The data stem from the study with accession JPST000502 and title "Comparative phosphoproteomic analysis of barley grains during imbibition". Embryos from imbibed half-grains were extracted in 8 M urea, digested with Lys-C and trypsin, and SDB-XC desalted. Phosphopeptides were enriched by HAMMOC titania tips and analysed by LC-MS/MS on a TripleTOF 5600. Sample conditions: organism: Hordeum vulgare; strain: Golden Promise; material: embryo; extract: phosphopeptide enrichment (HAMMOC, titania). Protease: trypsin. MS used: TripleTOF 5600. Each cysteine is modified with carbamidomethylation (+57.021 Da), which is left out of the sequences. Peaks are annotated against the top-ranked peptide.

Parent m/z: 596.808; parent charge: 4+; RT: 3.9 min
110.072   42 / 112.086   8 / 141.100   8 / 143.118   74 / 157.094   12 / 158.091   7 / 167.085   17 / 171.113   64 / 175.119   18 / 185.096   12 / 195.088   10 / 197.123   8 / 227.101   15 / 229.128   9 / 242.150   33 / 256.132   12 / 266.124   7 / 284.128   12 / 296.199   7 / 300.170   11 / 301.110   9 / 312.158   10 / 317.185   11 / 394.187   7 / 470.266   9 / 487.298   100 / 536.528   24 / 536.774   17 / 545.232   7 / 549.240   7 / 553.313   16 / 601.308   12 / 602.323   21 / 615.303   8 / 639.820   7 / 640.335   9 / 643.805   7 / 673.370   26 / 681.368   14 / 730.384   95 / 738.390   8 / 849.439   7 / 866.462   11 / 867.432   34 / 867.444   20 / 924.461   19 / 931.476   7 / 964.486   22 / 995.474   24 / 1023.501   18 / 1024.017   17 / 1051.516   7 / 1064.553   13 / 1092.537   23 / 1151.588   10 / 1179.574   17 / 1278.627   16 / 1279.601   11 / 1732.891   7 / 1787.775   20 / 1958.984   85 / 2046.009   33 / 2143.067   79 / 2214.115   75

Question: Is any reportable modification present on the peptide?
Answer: None.

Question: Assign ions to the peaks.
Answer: Imm-H = 110.072; Imm-R-NH3 = 112.086; a2 = 143.118; y1-NH3 = 158.091; b2 = 171.113; y1 = 175.119; internal GH = 195.088; internal PE = 227.101; y2-NH3 = 229.128; b3 = 242.150; internal APS = 256.132; internal AGH = 266.124; y3-NH3 = 300.170; y5-NH3 = 470.266; y5 = 487.298; internal PGEAGH = 549.240; internal PEGLR = 553.313; y6 = 602.323; y14++ = 639.820; y7 = 673.370; internal PEGLRQ = 681.368; y8 = 730.384; y9-H2O = 849.439; y9 = 867.444; y10 = 924.461; y19++ = 931.476; y21++ = 1023.501; y14 = 1278.627; y18 = 1732.891; y20 = 1958.984; y21 = 2046.009; y22 = 2143.067; y23 = 2214.115

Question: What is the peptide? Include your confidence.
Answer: {"AVAPSPEGLRQPGEAGHGADGLAAR": 0.99}

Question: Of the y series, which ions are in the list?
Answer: y1, y5, y6, y7, y8, y9, y10, y14, y18, y19, y20, y21, y22 and y23.

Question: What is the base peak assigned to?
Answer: m/z 487.298 corresponds to y5, i.e. the last 5 residues (GLAAR), charge 1+.